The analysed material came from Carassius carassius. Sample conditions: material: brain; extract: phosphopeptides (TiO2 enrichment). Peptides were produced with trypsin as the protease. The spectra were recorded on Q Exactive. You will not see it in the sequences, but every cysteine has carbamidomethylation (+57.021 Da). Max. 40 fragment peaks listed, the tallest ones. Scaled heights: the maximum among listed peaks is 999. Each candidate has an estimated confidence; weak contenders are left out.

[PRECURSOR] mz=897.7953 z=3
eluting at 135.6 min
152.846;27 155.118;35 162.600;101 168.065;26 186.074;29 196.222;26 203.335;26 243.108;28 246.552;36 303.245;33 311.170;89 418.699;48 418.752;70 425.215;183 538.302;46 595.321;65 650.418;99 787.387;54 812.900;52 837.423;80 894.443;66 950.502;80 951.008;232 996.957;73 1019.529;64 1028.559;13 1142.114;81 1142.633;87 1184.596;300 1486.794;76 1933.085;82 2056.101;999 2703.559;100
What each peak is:
ion	m/z
y12	1184.596
y17^2+	837.423
y19^2+ +LL	950.502
y21 +GV	2056.101
y21^2+	1028.559
y23^2+ +NL	1142.114
b3-H3PO4	311.170
b4-H3PO4	425.215
b5-H3PO4	538.302
b6-H3PO4	595.321
internal-QN	243.108
Proposed sequence: S[Phospho]IQNLGVLLTTSTVGHTSVATGEGLR
Assignment confidence: 0.90
Lower-ranked matches: nothing close
Molecular formula: C111H192N33O42P
Mass error: +0.0 ppm
Source protein: RING-type E3 ubiquitin transferase (LOC113058648, A0A6P6LGB9)
Measured neutral mass: 2690.364 Da